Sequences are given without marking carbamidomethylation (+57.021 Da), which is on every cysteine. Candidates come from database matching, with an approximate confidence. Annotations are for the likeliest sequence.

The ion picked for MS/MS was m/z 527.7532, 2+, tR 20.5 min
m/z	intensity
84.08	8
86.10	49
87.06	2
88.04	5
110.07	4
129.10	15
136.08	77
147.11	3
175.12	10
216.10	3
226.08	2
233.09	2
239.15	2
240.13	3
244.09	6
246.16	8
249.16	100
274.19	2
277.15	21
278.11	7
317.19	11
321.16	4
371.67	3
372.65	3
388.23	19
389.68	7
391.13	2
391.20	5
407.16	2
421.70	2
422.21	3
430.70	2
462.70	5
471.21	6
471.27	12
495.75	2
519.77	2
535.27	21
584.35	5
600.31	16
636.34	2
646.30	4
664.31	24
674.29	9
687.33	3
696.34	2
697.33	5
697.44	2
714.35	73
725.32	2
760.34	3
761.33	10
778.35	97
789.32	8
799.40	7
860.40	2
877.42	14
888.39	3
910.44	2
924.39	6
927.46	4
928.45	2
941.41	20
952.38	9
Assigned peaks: L/I immonium = 86.10 | N immonium = 87.06 | Y immonium = 136.08 | y_1 = 175.12 | internal NE-CO = 216.10 | internal NE-H2O = 226.08 | internal NE = 244.09 | y_2 = 246.16 | a_2 = 249.16 | b_2 = 277.15 | internal YN = 278.11 | y_3 = 317.19 | y_4 = 388.23 | y_7^2 = 389.68 | internal NEM[Oxidation] = 391.13 | b_3 = 391.20 | internal YNE = 407.16 | y_8-NH3^2 = 462.70 | y_8^2 = 471.21 | y_5-CH4SO = 471.27 | precursor-CH4SO^2 = 495.75 | y_5 = 535.27 | y_6-CH4SO = 600.31 | y_6-H2O = 646.30 | y_6 = 664.31 | y_7-CH4SO = 714.35 | y_7-H2O = 760.34 | y_7-NH3 = 761.33 | y_7 = 778.35 | y_8-CH4SO = 877.42 | y_8-NH3 = 924.39 | y_8 = 941.41
Assignment: LYNEM[Oxidation]AAAR, 99%
Formula: C44H71N13O15S
Explained intensity: 84%
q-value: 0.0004
Neutral mass: 1053.492 Da

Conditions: Species: Prevotella intermedia ATCC 25611 = DSM 20706. Sample details: strain: ATCC 25611. Proteins were proteolysed with trypsin. Instrument used: Orbitrap Fusion Lumos.